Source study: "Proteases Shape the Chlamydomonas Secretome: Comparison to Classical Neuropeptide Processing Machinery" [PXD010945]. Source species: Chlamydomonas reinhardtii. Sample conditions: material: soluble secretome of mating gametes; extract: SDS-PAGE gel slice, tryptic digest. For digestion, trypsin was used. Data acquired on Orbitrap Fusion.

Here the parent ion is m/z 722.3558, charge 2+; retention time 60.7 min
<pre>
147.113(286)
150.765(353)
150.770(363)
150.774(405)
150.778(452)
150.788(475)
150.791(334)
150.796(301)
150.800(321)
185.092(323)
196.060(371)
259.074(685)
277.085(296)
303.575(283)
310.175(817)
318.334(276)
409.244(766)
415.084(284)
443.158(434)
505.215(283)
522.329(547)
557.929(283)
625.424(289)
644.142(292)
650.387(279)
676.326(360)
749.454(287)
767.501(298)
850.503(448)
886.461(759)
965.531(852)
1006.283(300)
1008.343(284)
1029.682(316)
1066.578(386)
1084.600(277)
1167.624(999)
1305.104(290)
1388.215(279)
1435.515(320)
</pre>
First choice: EM[+15.9949]TTDTVQIVYK
Reliability: 99%
Modified residues: oxidation on M2; Theoretical neutral mass: 1442.6963 Da; Bond coverage: 10 of 11; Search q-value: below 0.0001; Protein: Sigma 54 modulation/S30EA ribosomal protein C-terminal domain-containing protein (CHLRE_05g237450v5, A0A2K3DSW0); Residues: 259-270; Species: Chlamydomonas reinhardtii; Measured neutral mass: 1442.697 Da; Stretches of unproven order: E1-M2
Fragment assignments: y1 (147.113); b2-H2O (259.074); b2 (277.085); y2 (310.175); y3 (409.244); y4 (522.329); y5 (650.387); y6 (749.454); y7 (850.503); y8 (965.531); y9 (1066.578); y10 (1167.624)